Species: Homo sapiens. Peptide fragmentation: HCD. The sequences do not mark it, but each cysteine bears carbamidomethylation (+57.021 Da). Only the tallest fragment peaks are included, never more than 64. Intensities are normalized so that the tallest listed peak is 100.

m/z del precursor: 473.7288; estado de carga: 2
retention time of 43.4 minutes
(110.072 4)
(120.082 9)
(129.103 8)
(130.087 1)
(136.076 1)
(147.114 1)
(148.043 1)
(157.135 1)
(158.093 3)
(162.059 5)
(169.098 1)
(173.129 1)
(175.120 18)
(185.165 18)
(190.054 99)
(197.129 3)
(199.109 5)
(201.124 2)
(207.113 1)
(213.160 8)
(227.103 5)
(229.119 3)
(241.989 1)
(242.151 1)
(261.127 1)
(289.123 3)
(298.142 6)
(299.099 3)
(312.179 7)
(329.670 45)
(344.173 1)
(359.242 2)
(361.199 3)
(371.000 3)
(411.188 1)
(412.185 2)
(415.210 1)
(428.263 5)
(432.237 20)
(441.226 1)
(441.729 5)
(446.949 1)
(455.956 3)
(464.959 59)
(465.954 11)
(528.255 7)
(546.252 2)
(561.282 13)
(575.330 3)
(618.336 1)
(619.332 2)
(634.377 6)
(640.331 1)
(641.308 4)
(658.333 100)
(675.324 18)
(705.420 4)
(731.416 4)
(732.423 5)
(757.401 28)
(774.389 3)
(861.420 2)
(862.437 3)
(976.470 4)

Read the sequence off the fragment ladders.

The precursor appears at m/z 473.7288 with charge 2+; its neutral mass is 945.443 Da.

y series, C-terminal residue first, counted from water plus a proton (19.018):
y1 175.120: +156.102 = R
y2 361.199: +186.079 = W
y3 432.237: +71.038 = A
y4 561.282: +129.045 = E
y5 658.333: +97.051 = P
y6 757.401: +99.068 = V
MH+ exceeds the last y ion by 189.05, corresponding to M(+15.99) with the terminal +42.01

b ions in order from the N-terminus, measured from a proton (1.007):
b1 190.054: +189.047 = M(+15.99) with the terminal +42.01
b2 289.123: +99.069 = V

Peptide: (+42.01)-M(+15.99)VPEAWR | calculated mass: 945.438 Da.

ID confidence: 99%
Ions assigned: y1 = 175.120; y2 = 361.199; y3 = 432.237; y4 = 561.282; y5 = 658.333; y5^2+ = 329.670; y6 = 757.401; b1 = 190.054; b2 = 289.123; y1-NH3 = 158.093; y2-NH3 = 344.173; y3-NH3 = 415.210; y5-NH3 = 641.308; a1 = 162.059; a2 = 261.127; p-CH4SO^2+ = 441.729; internal VP = 197.129; internal PE-CO = 199.109; internal PE = 227.103; internal PEA = 298.142